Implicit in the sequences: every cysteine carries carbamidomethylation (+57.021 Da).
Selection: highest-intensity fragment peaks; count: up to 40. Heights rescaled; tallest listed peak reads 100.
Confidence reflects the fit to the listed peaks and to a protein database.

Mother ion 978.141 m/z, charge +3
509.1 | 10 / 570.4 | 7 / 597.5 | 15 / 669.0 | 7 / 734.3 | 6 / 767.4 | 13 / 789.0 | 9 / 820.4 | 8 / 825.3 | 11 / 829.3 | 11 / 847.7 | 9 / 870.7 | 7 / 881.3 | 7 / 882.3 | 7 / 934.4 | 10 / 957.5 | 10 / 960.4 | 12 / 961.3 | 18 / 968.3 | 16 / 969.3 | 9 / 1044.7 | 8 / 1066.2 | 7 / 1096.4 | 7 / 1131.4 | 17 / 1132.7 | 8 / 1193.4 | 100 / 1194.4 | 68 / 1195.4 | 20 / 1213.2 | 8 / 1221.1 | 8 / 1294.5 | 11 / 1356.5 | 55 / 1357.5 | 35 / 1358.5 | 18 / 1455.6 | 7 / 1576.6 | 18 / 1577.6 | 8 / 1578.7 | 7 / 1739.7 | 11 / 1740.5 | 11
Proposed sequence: GKLGVDCVFSTEALVYPQSDGTVCAMK [highly likely, 90%]
Modifications: only the fixed ones | Monoisotopic mass: 2931.3817 Da | Explained intensity: 61% | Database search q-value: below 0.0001 | From protein: tRNA threonylcarbamoyladenosine dehydratase (tcdA, Q46927) | Organism: Escherichia coli | Order not fixed by the main ion series: G1-V8, F9-E12, A13-L14, D20-V23, C24-K27
Labelled peaks:
509.1,y4
789.0,b15²⁺
820.4,y15²⁺
829.3,b8
870.7,b16²⁺
881.3,y8
968.3,y9
969.3,y9 isotope
1096.4,y10
1193.4,y11
1194.4,y11 isotope
1356.5,y12
1357.5,y12 isotope
1455.6,y13
1576.6,b15
1577.6,b15 isotope
1739.7,b16

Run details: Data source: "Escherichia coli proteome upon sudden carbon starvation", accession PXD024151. Material from Escherichia coli was analysed. The sample: material: cells. Digestion enzyme: trypsin. Instrument: LTQ Orbitrap Elite (fragmentation by CID). Expect fragment mass errors of up to 0.5 m/z.